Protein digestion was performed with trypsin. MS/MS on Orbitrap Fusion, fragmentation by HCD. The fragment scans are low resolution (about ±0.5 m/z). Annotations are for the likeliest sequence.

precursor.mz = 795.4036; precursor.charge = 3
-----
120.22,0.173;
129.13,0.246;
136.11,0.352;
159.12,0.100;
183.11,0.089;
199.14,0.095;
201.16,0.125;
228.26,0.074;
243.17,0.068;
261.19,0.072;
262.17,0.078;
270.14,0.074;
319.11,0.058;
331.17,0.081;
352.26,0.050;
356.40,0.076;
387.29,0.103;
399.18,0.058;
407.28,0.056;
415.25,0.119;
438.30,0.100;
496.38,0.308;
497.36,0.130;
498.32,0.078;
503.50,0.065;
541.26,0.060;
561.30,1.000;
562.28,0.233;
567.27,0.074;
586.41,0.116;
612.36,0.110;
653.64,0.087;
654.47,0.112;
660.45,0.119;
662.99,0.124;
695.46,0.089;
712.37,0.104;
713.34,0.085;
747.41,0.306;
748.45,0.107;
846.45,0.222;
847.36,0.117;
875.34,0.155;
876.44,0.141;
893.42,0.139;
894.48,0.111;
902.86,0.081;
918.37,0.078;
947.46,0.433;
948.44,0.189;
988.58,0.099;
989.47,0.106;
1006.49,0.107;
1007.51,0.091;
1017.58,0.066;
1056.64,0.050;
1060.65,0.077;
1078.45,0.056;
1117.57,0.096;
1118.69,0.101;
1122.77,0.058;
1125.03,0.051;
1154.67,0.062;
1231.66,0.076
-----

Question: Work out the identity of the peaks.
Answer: [(120.22, "immonium F"), (129.13, "y(1)-H2O"), (136.11, "immonium Y"), (243.17, "b(2)-NH3"), (331.17, "b(3)"), (407.28, "y(3)"), (541.26, "b(5)-NH3"), (561.30, "y(5)"), (562.28, "y(5) isotope"), (612.36, "b(6)-NH3"), (660.45, "y(6)"), (662.99, "b(12)^2"), (712.37, "b(7)-H2O"), (747.41, "y(7)"), (748.45, "y(7) isotope"), (846.45, "y(8)"), (847.36, "y(8) isotope"), (875.34, "b(8)-H2O"), (893.42, "b(8)"), (947.46, "y(9)"), (948.44, "y(9) isotope"), (988.58, "b(9)-H2O"), (989.47, "b(19)^2 or b(9)-NH3"), (1006.49, "b(9)"), (1060.65, "y(10)"), (1117.57, "y(11)"), (1231.66, "y(12)")]

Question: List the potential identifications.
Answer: QMALNATYIFNGLTVSVPGMEK
Posterior probability: 99%
Could also be: none in contention

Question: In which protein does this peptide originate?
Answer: Coatomer subunit gamma-2 (COPG2, Q9UBF2), residues 539 to 560.

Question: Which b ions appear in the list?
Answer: b3, b8, b9 and b12.

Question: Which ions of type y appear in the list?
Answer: y3, y5, y6, y7, y8, y9, y10, y11 and y12.

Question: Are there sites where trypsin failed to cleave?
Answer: The peptide contains none.